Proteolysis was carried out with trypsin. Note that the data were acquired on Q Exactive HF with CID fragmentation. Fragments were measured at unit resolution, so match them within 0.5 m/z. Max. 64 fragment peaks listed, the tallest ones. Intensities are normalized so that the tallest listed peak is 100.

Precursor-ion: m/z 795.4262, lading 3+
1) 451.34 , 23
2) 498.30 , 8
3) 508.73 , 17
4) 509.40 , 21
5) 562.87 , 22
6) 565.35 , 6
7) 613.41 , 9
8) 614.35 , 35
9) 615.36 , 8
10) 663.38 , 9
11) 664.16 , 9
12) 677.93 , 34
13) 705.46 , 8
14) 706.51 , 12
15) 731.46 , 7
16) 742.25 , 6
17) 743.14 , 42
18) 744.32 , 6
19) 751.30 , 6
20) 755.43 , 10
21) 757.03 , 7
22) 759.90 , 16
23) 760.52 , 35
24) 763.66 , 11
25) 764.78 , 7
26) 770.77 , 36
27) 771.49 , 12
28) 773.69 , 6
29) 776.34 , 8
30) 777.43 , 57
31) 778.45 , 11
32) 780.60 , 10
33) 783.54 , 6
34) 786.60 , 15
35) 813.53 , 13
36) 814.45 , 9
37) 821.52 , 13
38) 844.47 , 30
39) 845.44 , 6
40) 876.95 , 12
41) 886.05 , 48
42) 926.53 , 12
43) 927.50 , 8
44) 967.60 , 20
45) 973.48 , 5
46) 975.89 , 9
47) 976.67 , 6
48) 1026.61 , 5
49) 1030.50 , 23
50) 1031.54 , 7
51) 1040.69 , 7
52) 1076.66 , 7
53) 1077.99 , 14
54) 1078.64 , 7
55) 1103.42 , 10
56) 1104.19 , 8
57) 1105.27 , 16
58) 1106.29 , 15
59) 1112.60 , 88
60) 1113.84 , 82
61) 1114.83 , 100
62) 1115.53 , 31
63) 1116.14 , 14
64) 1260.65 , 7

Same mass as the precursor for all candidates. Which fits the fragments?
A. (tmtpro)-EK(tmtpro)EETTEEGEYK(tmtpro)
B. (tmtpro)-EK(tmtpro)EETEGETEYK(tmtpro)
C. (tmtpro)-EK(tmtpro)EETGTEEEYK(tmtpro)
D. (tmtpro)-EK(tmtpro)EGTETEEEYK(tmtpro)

(tmtpro)-EK(tmtpro)EETEGETEYK(tmtpro), option B. Ion matches (b and y): 13 for A, 18 for B, 13 for C and 10 for D.

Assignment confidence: 0.99
Identified fragments:
- 451.34: y1
- 498.30: b3²⁺
- 562.87: b4²⁺
- 613.41: b5²⁺
- 614.35: y2
- 615.36: y2 M+1
- 677.93: b6²⁺
- 706.51: b7²⁺
- 759.90: y10²⁺
- 770.77: b8²⁺
- 821.52: b9²⁺
- 844.47: y4
- 845.44: y4 M+1
- 876.95: b10-H2O²⁺
- 886.05: b10²⁺
- 967.60: a3 or b11²⁺
- 973.48: y5
- 975.89: y11²⁺
- 1030.50: y6
- 1031.54: y6 M+1
- 1260.65: y8